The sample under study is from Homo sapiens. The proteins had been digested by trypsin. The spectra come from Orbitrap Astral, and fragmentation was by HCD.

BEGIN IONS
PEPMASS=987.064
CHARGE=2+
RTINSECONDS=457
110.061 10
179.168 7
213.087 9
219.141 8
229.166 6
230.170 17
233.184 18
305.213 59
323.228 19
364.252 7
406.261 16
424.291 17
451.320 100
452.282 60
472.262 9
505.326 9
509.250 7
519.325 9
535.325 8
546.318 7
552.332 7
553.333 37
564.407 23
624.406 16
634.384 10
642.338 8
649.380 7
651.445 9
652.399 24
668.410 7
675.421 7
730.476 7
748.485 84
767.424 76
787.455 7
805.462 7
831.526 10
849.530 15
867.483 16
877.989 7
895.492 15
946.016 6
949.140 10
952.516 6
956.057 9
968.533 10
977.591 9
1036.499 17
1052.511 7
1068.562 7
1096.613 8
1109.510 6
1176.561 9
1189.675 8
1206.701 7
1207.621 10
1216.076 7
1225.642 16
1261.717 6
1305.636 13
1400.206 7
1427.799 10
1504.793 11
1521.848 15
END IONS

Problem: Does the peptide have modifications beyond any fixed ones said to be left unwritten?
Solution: Yep: a TMTpro tag on the N-terminus and a TMTpro tag on K12.

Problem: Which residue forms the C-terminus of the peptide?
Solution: Lysine [K].

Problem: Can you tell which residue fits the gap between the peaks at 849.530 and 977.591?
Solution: The interval measures 128.061 and matches glutamine (Q), residue mass 128.059.

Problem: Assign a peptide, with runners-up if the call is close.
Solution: [TMTpro]-FTVDQTQTPSLK[TMTpro] [confident, 99%]

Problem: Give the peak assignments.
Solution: [(305.213, "intact tag"), (424.291, "a1"), (451.320, "y1"), (452.282, "b1"), (535.325, "b2-H2O"), (553.333, "b2"), (564.407, "y2"), (624.406, "a3"), (634.384, "b3-H2O"), (651.445, "y3"), (652.399, "b3"), (730.476, "y4-H2O"), (748.485, "y4"), (767.424, "b4"), (831.526, "y5-H2O"), (849.530, "y5"), (895.492, "b5"), (977.591, "y6"), (1189.675, "y8-NH3"), (1206.701, "y8"), (1207.621, "b8-H2O"), (1225.642, "b8"), (1504.793, "b11-H2O"), (1521.848, "y11")]

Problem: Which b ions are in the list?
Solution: b1, b2, b3, b4, b5 and b8.

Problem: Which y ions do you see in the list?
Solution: y1, y2, y3, y4, y5, y6, y8 and y11.

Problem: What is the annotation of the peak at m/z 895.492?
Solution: m/z 895.492 is labelled b5, which refers to the first 5 residues (FTVDQ), charge 1+.